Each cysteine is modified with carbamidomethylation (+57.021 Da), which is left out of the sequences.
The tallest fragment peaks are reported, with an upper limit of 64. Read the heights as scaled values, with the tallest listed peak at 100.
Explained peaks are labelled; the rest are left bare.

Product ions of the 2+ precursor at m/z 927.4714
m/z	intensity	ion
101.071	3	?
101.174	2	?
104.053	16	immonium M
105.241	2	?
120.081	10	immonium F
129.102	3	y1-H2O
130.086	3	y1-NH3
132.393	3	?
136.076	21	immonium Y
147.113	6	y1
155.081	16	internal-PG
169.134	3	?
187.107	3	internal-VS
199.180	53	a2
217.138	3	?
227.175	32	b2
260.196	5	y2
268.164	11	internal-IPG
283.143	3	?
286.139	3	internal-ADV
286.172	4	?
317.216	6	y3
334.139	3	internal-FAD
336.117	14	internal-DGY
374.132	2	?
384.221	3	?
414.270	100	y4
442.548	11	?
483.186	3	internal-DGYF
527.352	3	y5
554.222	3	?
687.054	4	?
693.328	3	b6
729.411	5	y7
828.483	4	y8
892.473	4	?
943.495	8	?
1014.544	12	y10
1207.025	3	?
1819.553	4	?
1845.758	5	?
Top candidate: LLMDGYFADVSDIPGLK
Estimated probability: 0.99
Alternative assignments: none
Modifications: none
Formula: C85H132N18O26S
Precursor error: +0.1 ppm
Matched intensity: 83%
Cleavages seen: 10 of 16
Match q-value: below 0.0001
Order not shown by the fragments: M3-Y6, A8-D9, S11-D12

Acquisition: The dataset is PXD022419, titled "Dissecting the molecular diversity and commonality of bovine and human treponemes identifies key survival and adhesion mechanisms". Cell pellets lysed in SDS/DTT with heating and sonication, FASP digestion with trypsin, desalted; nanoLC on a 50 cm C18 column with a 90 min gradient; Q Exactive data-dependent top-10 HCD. Conditions of this sample: material: cell pellet. Cleavage enzyme: trypsin. MS used: Q Exactive.